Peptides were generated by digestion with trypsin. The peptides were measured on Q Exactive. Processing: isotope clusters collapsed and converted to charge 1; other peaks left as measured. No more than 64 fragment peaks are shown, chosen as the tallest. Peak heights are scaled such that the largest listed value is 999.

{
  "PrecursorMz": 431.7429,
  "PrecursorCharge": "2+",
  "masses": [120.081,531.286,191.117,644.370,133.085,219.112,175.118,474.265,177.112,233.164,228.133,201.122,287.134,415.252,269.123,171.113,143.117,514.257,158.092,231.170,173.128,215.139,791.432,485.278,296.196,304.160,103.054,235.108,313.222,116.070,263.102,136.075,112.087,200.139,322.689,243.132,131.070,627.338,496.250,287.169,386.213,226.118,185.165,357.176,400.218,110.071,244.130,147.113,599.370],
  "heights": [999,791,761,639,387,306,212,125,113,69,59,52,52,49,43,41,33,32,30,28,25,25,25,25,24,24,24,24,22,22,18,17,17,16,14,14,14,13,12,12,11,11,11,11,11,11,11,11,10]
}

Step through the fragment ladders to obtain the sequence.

Precursor m/z 431.7429 at 2+ works out to 861.471 Da neutral mass.

From a start of water plus a proton (19.018), the y ions read from the C-terminal end:
y1 175.118: +156.100 = R
y2 304.160: +129.042 = E
y4 474.265: +170.105 = a gap that may be A + V, or G + L/I (this step gives no order)
y5 531.286: +57.021 = G
y6 644.370: +113.084 = L/I
y7 791.432: +147.062 = F
Whole peptide (MH+) minus the last y ion: 71.05 = A

Result: AFLG<gap 170.105>ER, incomplete where a mass is shown. Mass does not tell L from I, so L stands for either.

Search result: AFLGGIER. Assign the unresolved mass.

GI weighs 170.106, for the gap of 170.105.
The whole peptide comes to 861.471 Da, against 861.471 measured.

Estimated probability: 99%
Assignments:
* 175.118 = y1+
* 304.160 = y2+
* 474.265 = y4+
* 531.286 = y5+
* 644.370 = y6+
* 322.689 = y6++
* 791.432 = y7+
* 219.112 = b2+
* 158.092 = y1-NH3+
* 287.134 = y2-NH3+
* 400.218 = y3-NH3+
* 514.257 = y5-NH3+
* 627.338 = y6-NH3+
* 191.117 = a2+
* 143.117 = int LG-CO
* 171.113 = int LG
* 215.139 = int IE-CO
* 228.133 = int LGG
* 243.132 = int IE
* 357.176 = int GGIE
* 112.087 = imm R-NH3
* 120.081 = imm F